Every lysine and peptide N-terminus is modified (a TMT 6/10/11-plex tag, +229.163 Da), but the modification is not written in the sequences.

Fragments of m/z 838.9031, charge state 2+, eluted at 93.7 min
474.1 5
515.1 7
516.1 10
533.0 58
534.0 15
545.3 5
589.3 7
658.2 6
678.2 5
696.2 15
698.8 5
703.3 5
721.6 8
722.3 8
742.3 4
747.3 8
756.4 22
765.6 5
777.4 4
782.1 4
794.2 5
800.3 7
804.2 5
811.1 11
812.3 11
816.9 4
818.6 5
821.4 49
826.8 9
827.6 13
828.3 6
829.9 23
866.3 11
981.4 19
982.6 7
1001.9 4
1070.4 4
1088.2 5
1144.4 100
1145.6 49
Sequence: FVINYDYPNSSE (confidence 80%)
Fragment assignments: y(5) 533.0, y(6) +Y 696.2, y(7) +D 811.1, y(9) +NY 1088.2, b(3) +FVI 589.3, b(4) +N 703.3, b(5) +Y 866.3, b(6) +D 981.4, b(7) +Y 1144.4, y(5)-18 515.1, y(5)-17 516.1, y(7)-17 794.2, p-18^2 829.9, y(5) isotope 534.0, b(7) isotope 1145.6

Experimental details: Derived from Homo sapiens. Sample conditions: strain: WM3918; material: melanoma cells; genotype: CRKL overexpression; extract: anti-V5 immunoprecipitation; multiplexed groups: V5-tagged CRKL bait (6 replicates) and untagged CRKL control (5 replicates). Peptides were produced with trypsin as the protease. Fragmentation: CID; instrument: Orbitrap Fusion Lumos. Expect fragment mass errors of up to 0.5 m/z.